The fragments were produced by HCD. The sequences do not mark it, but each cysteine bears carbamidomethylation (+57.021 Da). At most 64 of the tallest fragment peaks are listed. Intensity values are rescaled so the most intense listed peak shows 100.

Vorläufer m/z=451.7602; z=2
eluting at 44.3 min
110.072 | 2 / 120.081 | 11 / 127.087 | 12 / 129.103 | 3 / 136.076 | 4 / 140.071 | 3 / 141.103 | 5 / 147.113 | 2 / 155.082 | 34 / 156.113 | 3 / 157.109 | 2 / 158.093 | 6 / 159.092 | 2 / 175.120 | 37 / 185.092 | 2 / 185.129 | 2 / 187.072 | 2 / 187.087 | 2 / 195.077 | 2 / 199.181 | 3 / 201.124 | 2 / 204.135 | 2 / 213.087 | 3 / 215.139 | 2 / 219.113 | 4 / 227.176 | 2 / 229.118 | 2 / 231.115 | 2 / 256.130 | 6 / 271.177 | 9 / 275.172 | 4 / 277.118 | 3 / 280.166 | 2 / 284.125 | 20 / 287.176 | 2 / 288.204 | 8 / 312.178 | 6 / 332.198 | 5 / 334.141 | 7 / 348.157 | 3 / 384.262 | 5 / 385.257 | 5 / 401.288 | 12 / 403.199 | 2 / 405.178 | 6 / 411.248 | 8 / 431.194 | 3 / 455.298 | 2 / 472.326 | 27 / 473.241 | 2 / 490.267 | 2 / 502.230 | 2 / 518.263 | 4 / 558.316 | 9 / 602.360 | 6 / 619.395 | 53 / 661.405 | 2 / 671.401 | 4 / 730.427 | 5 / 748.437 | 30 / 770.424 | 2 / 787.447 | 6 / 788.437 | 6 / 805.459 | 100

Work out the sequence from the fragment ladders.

The precursor m/z of 451.7602 at charge 2+ translates to a neutral mass of 901.506 Da.

y series (read from the C-terminus; start 19.018, water plus a proton):
y1 175.120: +156.102 = R
y2 288.204: +113.084 = L/I
y3 401.288: +113.084 = L/I
y4 472.326: +71.038 = A
y5 619.395: +147.069 = F
y6 748.437: +129.042 = E
y7 805.459: +57.022 = G
From the end of the y ladder to the whole peptide (MH+): 97.05 = P

Start at 1.007 (a proton) and follow the b series from the N-terminus:
b2 155.082: +154.075 = a gap that may be G + P (this step gives no order)
b3 284.125: +129.043 = E
b4 431.194: +147.069 = F
b5 502.230: +71.036 = A
Whole peptide (MH+, less water) minus the last b ion: 382.27 = a gap that this step does not resolve

PGEFALLR is the matched peptide, and its calculated mass is 901.502 Da. These steps cannot tell L from I.

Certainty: very high
Peak assignments:
120.08,Imm-F
127.09,a2
155.08,b2
157.11,y1-H2O
158.09,y1-NH3
175.12,y1
185.13,internal AL
187.07,internal GE
199.18,internal LL-CO
219.11,internal FA
227.18,internal LL
256.13,a3
271.18,y2-NH3
277.12,internal EF
284.13,b3
288.20,y2
332.20,internal FAL
334.14,internal GEF
348.16,internal EFA
384.26,y3-NH3
401.29,y3
403.20,a4
405.18,internal GEFA
431.19,b4
455.30,y4-NH3
472.33,y4
502.23,b5
619.40,y5
730.43,y6-H2O
748.44,y6
787.45,y7-H2O
788.44,y7-NH3
805.46,y7